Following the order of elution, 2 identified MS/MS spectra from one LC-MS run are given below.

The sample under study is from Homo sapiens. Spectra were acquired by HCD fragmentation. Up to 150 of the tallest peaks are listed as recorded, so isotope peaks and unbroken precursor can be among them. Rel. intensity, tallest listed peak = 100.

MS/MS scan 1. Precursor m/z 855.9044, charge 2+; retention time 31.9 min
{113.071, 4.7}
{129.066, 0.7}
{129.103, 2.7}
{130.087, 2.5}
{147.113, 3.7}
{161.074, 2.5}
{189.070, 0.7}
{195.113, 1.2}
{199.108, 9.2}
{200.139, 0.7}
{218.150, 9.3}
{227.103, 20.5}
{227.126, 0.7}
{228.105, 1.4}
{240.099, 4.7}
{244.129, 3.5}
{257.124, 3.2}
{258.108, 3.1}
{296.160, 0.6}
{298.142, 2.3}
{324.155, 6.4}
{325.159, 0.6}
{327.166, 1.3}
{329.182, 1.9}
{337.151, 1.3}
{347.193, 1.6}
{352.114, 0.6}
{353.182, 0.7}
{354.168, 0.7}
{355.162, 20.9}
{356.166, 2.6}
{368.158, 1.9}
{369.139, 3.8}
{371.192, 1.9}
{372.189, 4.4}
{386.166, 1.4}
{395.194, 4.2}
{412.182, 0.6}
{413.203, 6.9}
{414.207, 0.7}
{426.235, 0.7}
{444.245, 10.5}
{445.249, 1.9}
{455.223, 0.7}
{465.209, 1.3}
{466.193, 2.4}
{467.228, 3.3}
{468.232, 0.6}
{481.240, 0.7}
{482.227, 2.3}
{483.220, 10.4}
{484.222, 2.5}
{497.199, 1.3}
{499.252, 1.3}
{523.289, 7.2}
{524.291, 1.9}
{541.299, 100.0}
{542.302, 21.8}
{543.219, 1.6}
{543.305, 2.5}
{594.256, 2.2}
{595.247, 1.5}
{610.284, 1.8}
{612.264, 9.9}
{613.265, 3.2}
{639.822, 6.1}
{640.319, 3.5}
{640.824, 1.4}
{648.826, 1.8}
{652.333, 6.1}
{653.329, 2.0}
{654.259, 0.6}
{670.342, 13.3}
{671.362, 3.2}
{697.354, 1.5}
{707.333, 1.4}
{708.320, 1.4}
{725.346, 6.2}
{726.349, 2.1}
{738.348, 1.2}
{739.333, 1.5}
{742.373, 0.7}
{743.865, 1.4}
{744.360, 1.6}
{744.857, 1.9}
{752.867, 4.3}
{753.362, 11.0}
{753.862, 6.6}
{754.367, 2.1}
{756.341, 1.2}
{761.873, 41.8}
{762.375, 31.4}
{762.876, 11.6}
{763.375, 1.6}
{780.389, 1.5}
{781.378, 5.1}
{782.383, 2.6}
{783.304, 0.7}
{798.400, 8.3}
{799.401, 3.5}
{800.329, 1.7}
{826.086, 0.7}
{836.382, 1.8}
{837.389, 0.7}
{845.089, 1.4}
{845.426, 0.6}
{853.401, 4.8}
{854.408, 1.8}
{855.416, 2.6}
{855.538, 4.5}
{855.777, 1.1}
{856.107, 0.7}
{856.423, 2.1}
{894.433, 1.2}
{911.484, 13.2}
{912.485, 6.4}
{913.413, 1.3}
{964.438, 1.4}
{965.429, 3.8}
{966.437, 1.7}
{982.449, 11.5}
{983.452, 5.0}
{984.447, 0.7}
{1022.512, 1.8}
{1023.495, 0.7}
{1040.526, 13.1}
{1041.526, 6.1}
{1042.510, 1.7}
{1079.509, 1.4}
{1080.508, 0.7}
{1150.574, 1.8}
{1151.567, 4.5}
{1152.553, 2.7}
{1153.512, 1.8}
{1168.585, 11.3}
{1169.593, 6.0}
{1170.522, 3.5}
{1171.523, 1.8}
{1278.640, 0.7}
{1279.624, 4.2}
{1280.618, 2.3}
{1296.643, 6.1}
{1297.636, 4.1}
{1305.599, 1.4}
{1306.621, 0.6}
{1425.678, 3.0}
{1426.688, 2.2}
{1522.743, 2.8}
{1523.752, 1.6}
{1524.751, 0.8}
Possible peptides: {"GMPEQQELQEPPEAK": "99%"}
Mods: none
Precursor error: +0.7 ppm
Protein match: P2X purinoceptor 5 (P2RX5, Q93086)
Residues: 407-421
Assignments:
147.113: y1
218.150: y2
347.193: y3
444.245: y4
541.299: y5
670.342: y6
798.400: y7
911.484: y8
1040.526: y9
1168.585: y10
1296.643: y11
648.826: y11²⁺
1425.678: y12
1522.743: y13
761.873: y13²⁺
189.070: b2
543.219: b5
800.329: b7
913.413: b8
129.103: y1-H2O
130.087: y1-NH3
200.139: y2-H2O
329.182: y3-H2O
426.235: y4-H2O
523.289: y5-H2O
652.333: y6-H2O
780.389: y7-H2O
781.378: y7-NH3
1022.512: y9-H2O
1023.495: y9-NH3
1150.574: y10-H2O
1151.567: y10-NH3
1278.640: y11-H2O
1279.624: y11-NH3
639.822: y11-H2O²⁺
752.867: y13-H2O²⁺
753.362: y13-NH3²⁺
654.259: b6-NH3
783.304: b7-NH3
161.074: a2
195.113: int(PP)
199.108: int(PE-CO)
227.103: int(PE)
240.099: int(EQ-H2O)
257.124: int(QQ)
258.108: int(EQ)
298.142: int(PEA)
324.155: int(EPP)
337.151: int(PEQ-H2O)
353.182: int(QEL-H2O)
355.162: int(PEQ)
368.158: int(EQQ-H2O)
371.192: int(QEL)
386.166: int(EQQ)
395.194: int(PPEA)
483.220: int(PEQQ)
499.252: int(QQEL)
612.264: int(PEQQE)
725.346: int(PEQQEL)
228.105: int(PE) isotope
325.159: int(EPP) isotope
356.166: int(PEQ) isotope
445.249: y4 isotope
484.222: int(PEQQ) isotope
524.291: y5-H2O isotope
542.302: y5 isotope
543.305: y5 2nd isotope
613.265: int(PEQQE) isotope
640.319: y11-H2O²⁺ isotope
640.824: y11-H2O²⁺ 2nd isotope
726.349: int(PEQQEL) isotope
753.862: y13-NH3²⁺ isotope
754.367: y13-NH3²⁺ 2nd isotope
762.375: y13²⁺ isotope
762.876: y13²⁺ 2nd isotope
763.375: y13²⁺ 3rd isotope
782.383: y7-NH3 isotope
799.401: y7 isotope
912.485: y8 isotope
1041.526: y9 isotope
1169.593: y10 isotope
1280.618: y11-NH3 isotope
1297.636: y11 isotope
1426.688: y12 isotope
1523.752: y13 isotope
1524.751: y13 2nd isotope

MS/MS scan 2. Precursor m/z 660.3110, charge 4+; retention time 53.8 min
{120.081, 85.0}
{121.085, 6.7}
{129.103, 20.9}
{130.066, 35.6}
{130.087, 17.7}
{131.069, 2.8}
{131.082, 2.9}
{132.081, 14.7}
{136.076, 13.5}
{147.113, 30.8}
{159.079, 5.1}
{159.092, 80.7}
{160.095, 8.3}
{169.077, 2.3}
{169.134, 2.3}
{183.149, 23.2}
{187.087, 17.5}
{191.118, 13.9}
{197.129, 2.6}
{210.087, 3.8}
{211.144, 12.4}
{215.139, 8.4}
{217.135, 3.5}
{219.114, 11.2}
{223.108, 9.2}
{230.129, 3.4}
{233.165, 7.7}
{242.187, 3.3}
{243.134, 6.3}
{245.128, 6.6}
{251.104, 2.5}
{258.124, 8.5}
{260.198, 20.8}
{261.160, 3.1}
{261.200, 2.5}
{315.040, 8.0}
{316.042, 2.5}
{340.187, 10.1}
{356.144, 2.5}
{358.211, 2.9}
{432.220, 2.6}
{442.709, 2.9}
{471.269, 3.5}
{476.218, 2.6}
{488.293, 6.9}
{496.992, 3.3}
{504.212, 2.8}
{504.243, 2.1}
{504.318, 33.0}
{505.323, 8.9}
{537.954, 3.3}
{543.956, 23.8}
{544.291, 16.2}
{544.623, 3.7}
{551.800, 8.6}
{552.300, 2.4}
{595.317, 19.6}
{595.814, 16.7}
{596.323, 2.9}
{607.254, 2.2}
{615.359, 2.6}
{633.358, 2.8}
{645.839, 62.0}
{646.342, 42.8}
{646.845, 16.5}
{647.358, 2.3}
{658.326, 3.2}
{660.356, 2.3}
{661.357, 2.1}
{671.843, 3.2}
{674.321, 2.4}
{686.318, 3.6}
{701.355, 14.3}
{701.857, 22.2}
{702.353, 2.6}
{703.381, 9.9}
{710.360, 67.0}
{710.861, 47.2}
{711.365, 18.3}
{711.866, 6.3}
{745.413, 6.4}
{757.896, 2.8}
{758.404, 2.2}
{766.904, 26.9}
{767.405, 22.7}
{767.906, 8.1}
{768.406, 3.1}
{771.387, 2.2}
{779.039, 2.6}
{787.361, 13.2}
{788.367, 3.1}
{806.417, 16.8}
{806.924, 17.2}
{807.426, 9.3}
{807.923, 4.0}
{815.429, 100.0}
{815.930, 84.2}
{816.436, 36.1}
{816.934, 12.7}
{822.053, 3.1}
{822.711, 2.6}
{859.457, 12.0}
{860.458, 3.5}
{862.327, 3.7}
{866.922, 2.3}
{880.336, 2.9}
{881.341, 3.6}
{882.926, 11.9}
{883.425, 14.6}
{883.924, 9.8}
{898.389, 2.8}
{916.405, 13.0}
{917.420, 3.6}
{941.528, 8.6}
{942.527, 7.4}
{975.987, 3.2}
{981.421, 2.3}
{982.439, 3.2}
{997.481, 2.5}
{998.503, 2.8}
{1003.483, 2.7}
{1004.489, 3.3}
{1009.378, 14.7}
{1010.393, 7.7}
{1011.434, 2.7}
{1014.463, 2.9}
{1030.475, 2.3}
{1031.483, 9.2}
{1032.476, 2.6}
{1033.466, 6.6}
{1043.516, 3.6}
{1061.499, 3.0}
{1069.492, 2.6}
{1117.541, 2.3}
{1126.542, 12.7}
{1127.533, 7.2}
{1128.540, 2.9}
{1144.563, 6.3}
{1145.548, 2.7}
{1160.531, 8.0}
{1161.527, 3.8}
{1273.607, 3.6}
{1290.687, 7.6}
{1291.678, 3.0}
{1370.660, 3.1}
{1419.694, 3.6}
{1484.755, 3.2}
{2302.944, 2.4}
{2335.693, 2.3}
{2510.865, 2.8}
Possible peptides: {"[Acetyl]-C[Carbamidomethyl]EIFAWC[Carbamidomethyl]PLETSSRPEEPFLK": "90%"}
Mods: acetylation on the N-terminus, carbamidomethylation on C1 and carbamidomethylation on C7
Precursor error: -3.6 ppm
Protein match: P2X purinoceptor 5 (P2RX5, Q93086)
Residues: 163-183
Assignments:
147.113: y1
260.198: y2
504.318: y4
633.358: y5
859.457: y7
551.800: y9²⁺
595.317: y10²⁺
645.839: y11²⁺
710.360: y12²⁺
766.904: y13²⁺
815.429: y14²⁺
543.956: y14³⁺
129.103: y1-H2O
130.087: y1-NH3
242.187: y2-H2O
615.359: y5-H2O
701.355: y12-H2O²⁺
757.896: y13-H2O²⁺
806.417: y14-H2O²⁺
183.149: int(PL-CO)
191.118: int(FA-CO)
211.144: int(PL)
215.139: int(EI-CO)
217.135: int(PF-CO)
219.114: int(FA)
230.129: int(AW-CO)
233.165: int(IF-CO)
243.134: int(EI)
245.128: int(PF)
258.124: int(AW)
261.160: int(IF)
340.187: int(PLE)
356.144: int(PEE)
358.211: int(PFL)
432.220: int(TSSR)
120.081: Imm-F
159.092: Imm-W
121.085: Imm-F isotope
160.095: Imm-W isotope
261.200: y2 isotope
505.323: y4 isotope
544.291: y14³⁺ isotope
544.623: y14³⁺ 2nd isotope
552.300: y9²⁺ isotope
595.814: y10²⁺ isotope
646.342: y11²⁺ isotope
646.845: y11²⁺ 2nd isotope
701.857: y12-H2O²⁺ isotope
702.353: y12-H2O²⁺ 2nd isotope
710.861: y12²⁺ isotope
711.365: y12²⁺ 2nd isotope
711.866: y12²⁺ 3rd isotope
767.405: y13²⁺ isotope
767.906: y13²⁺ 2nd isotope
768.406: y13²⁺ 3rd isotope
806.924: y14-H2O²⁺ isotope
807.426: y14-H2O²⁺ 2nd isotope
807.923: y14-H2O²⁺ 3rd isotope
815.930: y14²⁺ isotope
816.436: y14²⁺ 2nd isotope
816.934: y14²⁺ 3rd isotope
860.458: y7 isotope